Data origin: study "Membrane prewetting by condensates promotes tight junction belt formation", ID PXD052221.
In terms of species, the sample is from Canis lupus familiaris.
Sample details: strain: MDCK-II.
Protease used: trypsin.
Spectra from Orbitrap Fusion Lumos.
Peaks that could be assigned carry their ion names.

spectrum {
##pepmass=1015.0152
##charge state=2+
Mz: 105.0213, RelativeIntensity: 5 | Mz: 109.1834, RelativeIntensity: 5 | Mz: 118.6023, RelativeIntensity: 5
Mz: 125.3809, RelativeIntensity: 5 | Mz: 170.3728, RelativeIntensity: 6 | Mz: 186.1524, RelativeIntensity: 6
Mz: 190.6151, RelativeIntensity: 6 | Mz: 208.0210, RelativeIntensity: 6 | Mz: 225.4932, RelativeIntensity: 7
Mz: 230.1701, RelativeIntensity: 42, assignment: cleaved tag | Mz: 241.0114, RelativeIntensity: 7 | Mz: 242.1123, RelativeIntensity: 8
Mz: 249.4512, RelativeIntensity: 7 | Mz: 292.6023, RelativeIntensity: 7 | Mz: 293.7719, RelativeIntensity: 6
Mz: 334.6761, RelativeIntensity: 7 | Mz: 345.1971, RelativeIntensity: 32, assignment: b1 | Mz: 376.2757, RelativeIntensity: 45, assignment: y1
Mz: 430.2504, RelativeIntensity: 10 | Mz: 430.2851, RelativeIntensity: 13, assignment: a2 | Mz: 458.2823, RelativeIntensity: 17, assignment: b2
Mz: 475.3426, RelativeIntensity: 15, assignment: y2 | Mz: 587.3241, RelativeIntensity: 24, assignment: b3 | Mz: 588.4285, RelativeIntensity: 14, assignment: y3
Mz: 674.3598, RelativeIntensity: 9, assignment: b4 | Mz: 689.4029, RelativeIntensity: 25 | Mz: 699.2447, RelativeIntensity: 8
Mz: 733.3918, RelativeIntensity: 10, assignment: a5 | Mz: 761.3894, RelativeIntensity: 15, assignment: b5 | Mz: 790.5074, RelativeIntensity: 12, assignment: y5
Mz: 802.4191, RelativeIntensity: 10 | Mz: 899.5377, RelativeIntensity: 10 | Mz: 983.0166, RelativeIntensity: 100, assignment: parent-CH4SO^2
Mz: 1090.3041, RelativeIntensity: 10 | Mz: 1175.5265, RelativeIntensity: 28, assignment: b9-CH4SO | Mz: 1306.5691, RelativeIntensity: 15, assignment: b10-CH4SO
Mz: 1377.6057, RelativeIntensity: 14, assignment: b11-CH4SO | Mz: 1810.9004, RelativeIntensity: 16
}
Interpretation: (tmt)-DIESSM(ox)ESDMALVK(tmt)
Conf.: very high, 98%
Chemical formula: C79[13C]8H147N17[15N]2O31S2
Calculated monoisotopic mass: 2028.0161 Da
Precursor error: -0.1 ppm
Bonds covered: 9 of 13
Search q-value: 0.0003
Protein: Microtubule-associated protein (MAP4, A0A8C0P3H4)
Organism: Canis lupus
Neutral mass: 2028.016 Da